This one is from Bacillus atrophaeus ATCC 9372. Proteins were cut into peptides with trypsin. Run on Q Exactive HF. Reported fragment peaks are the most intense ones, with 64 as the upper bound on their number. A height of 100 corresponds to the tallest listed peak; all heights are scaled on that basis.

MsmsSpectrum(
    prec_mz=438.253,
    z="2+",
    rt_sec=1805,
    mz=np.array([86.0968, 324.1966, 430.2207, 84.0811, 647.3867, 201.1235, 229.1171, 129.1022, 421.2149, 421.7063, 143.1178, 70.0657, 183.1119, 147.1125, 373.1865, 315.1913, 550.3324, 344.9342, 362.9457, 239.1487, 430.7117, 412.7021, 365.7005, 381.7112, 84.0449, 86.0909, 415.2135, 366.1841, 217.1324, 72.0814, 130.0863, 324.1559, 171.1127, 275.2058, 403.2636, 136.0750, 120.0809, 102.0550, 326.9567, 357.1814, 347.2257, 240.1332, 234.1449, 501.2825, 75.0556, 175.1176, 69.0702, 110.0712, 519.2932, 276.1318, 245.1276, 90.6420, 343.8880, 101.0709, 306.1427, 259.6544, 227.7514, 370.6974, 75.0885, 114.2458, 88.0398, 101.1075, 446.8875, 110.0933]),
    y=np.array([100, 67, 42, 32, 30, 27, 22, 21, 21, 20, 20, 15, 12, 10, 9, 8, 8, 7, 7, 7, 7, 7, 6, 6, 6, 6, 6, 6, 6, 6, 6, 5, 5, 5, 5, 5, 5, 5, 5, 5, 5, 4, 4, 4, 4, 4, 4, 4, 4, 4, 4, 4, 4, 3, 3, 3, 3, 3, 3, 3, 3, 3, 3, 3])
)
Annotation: 147.1125 [y(1)]; 275.2058 [y(2)]; 403.2636 [y(3)]; 550.3324 [y(4)]; 647.3867 [y(5)]; 324.1966 [y(5)++]; 381.7112 [y(6)++]; 229.1171 [b(2)]; 129.1022 [y(1)-H2O]; 130.0863 [y(1)-NH3]; 201.1235 [a(2)]; 217.1324 [PF-CO internal]; 245.1276 [PF internal]; 276.1318 [FQ internal]; 373.1865 [PFQ internal]; 501.2825 [PFQK internal]; 70.0657 [immonium P]; 84.0449 [immonium Q-NH3]; 84.0811 [immonium K-NH3]; 86.0968 [immonium L/I]; 88.0398 [immonium D]; 101.0709 [immonium Q]; 101.1075 [immonium K]; 120.0809 [immonium F]
Best candidate: IDPFQKK
Probability correct: 99%
Lower-ranked matches: n/a
Mods: none
Chemical formula: C41H66N10O11
Bonds covered: 6 of 6
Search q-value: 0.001
Protein match: SMP-30/Gluconolactonase/LRE-like region domain-containing protein (BATR1942_14525, A0ABM5M1B8)
Protein's organism: Bacillus atrophaeus
Order taken from the database: none